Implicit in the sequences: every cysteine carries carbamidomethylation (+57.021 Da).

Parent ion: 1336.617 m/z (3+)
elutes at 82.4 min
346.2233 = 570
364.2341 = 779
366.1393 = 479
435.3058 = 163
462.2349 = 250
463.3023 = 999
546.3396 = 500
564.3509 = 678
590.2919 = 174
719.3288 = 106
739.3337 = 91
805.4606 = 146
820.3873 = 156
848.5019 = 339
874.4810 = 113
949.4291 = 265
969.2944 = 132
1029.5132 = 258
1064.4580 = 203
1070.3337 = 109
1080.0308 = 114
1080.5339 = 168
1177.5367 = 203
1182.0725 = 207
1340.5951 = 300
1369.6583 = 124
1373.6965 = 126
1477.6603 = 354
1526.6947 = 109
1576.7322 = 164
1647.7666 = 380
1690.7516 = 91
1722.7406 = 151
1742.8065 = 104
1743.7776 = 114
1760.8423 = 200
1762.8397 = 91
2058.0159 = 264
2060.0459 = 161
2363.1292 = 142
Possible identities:
1. HLIVTPSGCGEQNMIGMTPTVIAVHYLDETEQWEK and an aluminium ion in place of three protons (+23.958 Da), position not fixed by the fragments - 90%
Protein: Complement C3 (C3, P01024); Residues: 1002-1036; Measured neutral mass: 4006.829 Da
Assigned peaks: 346.2233 b3-H2O, 364.2341 b3, 435.3058 a4, 462.2349 y3, 463.3023 b4, 546.3396 b5-H2O, 564.3509 b5, 590.2919 y4, 719.3288 y5, 739.3337 y11 2+, 805.4606 b8, 820.3873 y6, 949.4291 y7, 1029.5132 y17 2+, 1064.4580 y8, 1080.0308 y18 2+, 1080.5339 y18 2+ 13C, 1177.5367 y9, 1340.5951 y10, 1477.6603 y11, 1576.7322 y12, 1647.7666 y13, 1722.7406 y30 2+, 1760.8423 y14, 2058.0159 y17

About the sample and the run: Sample: Homo sapiens. Sample conditions: material: depleted plasma; treatment: adalimumab; clinical group: axial spondyloarthritis, non-responder. Protease for the digest: trypsin. Analysis was carried out on Q Exactive HF.